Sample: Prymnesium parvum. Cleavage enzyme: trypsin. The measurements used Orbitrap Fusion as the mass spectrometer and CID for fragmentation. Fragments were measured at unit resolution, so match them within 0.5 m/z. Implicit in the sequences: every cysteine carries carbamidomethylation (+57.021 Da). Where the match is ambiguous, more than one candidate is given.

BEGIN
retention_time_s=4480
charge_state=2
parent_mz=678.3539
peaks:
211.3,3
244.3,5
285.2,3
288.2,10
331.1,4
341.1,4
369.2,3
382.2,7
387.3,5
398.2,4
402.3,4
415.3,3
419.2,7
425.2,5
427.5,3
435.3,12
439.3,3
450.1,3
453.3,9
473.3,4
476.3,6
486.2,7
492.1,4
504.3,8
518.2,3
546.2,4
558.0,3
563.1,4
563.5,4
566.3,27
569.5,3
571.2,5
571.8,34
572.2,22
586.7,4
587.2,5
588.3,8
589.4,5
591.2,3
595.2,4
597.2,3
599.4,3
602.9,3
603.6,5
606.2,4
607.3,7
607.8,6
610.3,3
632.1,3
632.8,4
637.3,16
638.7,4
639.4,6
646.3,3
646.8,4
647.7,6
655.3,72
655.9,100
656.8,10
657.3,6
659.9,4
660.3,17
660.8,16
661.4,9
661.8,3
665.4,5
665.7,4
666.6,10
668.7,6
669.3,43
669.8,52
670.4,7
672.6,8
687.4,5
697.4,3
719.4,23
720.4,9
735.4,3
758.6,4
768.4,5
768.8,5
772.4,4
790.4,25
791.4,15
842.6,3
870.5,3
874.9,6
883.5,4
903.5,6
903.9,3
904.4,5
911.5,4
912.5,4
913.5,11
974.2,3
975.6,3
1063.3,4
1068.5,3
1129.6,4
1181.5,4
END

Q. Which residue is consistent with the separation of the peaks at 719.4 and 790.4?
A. The observed gap, 71.0, agrees with the residue mass of alanine (A), 71.0.

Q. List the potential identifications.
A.
- AAAPAALAMDANLR 0.99

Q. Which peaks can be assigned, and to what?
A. y2 = 288.2; b5 = 382.2; y3 = 402.3; a6 = 425.2; b6-H2O = 435.3; b6 = 453.3; y4 = 473.3; b7 = 566.3; y11 2+ = 571.8; y5 = 588.3; b8 = 637.3; precursor-H2O 2+ = 669.8; y6 = 719.4; y6 13C = 720.4; b9 = 768.4; y7-H2O = 772.4; y7 = 790.4; y7 13C = 791.4; b10 = 883.5; y8 = 903.5; b12 = 1068.5

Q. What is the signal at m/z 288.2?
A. m/z 288.2: y2, the last 2 residues (LR), charge 1+.

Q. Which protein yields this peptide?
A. BSD domain-containing protein (AB1Y20_011115, A0AB34IPJ5), residues 224 to 237.

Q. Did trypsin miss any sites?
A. It has none.

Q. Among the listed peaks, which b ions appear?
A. b5, b6, b7, b8, b9, b10 and b12.